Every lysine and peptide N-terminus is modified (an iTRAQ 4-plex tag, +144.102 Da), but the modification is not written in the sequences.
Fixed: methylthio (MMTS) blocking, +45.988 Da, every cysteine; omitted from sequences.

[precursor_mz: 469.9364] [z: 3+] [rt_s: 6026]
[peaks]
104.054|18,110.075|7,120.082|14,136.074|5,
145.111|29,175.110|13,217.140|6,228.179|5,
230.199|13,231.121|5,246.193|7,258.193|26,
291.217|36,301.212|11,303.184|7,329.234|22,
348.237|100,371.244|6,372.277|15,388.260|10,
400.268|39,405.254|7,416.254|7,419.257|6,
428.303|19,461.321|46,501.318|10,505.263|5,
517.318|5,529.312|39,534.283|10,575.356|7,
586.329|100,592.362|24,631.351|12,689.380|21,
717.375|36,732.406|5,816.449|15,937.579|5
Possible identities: {"LAAEGMVMLGK": "confident, 99%"}
Modified residues: only the fixed ones
Chemical formula: C56[13C]6H110N14[15N]2O16S2
Calculated mass: 1406.7869 Da
Error: +0.3 ppm
Intensity explained: 76%
Cleavages seen: 10 of 10
Source protein: Glutamyl-tRNA(Gln) amidotransferase subunit A (gatA, A0A2W1K098)
Position in protein: 110-120
Precursor neutral mass: 1406.787 Da
Residues the ladder does not order: none
Peak labels: 104.054 (imm. M) | 145.111 (intact tag) | 230.199 (a1) | 258.193 (b1) | 291.217 (y1) | 329.234 (b2) | 348.237 (y2) | 372.277 (a3) | 400.268 (b3) | 461.321 (y3) | 501.318 (a4) | 529.312 (b4) | 586.329 (b5) | 592.362 (y4) | 689.380 (a6) | 717.375 (b6) | 816.449 (b7)

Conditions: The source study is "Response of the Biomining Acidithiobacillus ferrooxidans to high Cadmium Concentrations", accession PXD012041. organism=Acidithiobacillus ferrooxidans ATCC 53993. Conditions of this sample: strain: ATCC 53993; material: cells; itraq mix: control (114), adapted to 100 mM CdSO4 (115), 60 min shock in 75 mM CdSO4 (116). Proteins were cut into peptides with trypsin. Source instrument: TripleTOF 5600.